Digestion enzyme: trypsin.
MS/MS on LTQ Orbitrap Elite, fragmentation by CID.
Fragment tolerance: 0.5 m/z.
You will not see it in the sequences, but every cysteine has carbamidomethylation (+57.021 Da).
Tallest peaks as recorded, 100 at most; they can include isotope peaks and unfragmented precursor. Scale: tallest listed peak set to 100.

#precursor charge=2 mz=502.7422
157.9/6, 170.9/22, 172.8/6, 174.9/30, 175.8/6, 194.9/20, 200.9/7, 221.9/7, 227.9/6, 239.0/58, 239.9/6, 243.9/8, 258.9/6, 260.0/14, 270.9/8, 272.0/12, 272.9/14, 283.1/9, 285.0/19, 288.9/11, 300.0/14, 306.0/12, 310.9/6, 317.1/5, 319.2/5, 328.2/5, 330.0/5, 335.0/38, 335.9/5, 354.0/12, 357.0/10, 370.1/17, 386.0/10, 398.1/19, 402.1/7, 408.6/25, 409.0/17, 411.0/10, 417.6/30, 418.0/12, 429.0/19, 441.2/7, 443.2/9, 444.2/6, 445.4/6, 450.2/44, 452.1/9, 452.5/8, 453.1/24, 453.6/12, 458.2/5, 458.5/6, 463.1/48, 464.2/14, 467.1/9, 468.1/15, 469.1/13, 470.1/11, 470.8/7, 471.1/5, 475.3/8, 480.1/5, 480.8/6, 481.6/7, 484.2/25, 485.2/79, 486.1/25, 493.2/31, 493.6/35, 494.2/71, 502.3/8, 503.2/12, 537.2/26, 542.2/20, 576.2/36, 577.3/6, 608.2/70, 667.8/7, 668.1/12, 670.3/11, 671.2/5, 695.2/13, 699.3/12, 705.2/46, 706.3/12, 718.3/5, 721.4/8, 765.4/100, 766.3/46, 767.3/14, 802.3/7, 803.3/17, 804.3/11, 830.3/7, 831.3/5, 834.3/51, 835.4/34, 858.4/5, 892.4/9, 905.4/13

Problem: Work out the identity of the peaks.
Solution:
  174.9 y1 +R
  335.0 y2 +C
  463.1 y3 +Q
  576.2 y4 +L
  705.2 y5 +E
  834.3 y6 +E
  417.6 y6^2
  905.4 y7 +A
  453.1 y7^2
  170.9 b2 +VA
  300.0 b3 +E
  429.0 b4 +E
  542.2 b5 +L
  670.3 b6 +Q
  830.3 b7 +C
  157.9 y1-NH3
  317.1 y2-H2O
  411.0 b4-H2O
  272.0 a3
  802.3 a7
  493.6 parent-H2O^2
  464.2 y3 M+1
  577.3 y4 M+1
  671.2 b6 M+1
  706.3 y5 M+1
  835.4 y6 M+1

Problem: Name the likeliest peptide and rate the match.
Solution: VAEELQCR - very high

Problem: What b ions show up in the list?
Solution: b2, b3, b4, b5, b6 and b7.

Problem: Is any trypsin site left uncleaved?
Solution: No missed sites.

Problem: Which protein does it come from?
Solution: diguanylate cyclase (BA011_10200, A0A1B1C8E2, Rhizobium leguminosarum), residues 248 to 255 (not unique: other genes encoding it, 12).

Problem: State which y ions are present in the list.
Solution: y1, y2, y3, y4, y5, y6 and y7.